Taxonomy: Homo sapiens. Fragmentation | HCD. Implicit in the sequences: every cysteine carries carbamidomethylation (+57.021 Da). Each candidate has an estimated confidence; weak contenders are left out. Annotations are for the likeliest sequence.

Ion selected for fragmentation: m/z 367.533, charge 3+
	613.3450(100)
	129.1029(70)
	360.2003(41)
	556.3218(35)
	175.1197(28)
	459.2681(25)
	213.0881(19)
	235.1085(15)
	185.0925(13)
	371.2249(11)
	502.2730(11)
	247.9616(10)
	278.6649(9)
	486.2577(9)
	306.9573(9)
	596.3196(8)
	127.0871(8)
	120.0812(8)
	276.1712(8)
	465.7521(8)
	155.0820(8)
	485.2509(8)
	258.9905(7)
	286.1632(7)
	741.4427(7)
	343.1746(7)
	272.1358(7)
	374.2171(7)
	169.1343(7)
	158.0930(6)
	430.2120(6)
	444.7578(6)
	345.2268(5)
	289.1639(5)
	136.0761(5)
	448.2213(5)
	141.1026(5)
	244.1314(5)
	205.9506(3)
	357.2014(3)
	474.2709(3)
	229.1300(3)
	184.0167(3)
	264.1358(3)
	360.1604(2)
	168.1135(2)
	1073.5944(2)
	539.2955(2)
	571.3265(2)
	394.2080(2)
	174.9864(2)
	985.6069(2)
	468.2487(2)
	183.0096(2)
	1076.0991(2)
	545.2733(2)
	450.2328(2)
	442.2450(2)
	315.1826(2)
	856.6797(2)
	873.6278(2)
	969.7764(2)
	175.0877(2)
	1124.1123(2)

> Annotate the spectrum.
120.0812 F immonium; 127.0871 internal GP-CO; 155.0820 internal GP; 158.0930 y1-NH3; 175.1197 y1; 185.0925 a2; 213.0881 b2; 264.1358 b5-H2O 2+; 272.1358 y2-NH3; 276.1712 internal FK; 278.6649 y5 2+; 289.1639 y2; 343.1746 y3-NH3; 360.1604 b3; 360.2003 y3; 371.2249 y7 2+; 442.2450 y4-NH3; 444.7578 y8 2+; 448.2213 internal DFKG; 459.2681 y4; 502.2730 y9 2+; 539.2955 y5-NH3; 545.2733 b5; 556.3218 y5; 596.3196 y6-NH3; 613.3450 y6; 741.4427 y7

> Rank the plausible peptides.
PDFKGPVANR
Estimated confidence: 99%

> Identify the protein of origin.
Choline transporter-like protein 5 (SLC44A5, Q8NCS7), residues 25 to 34.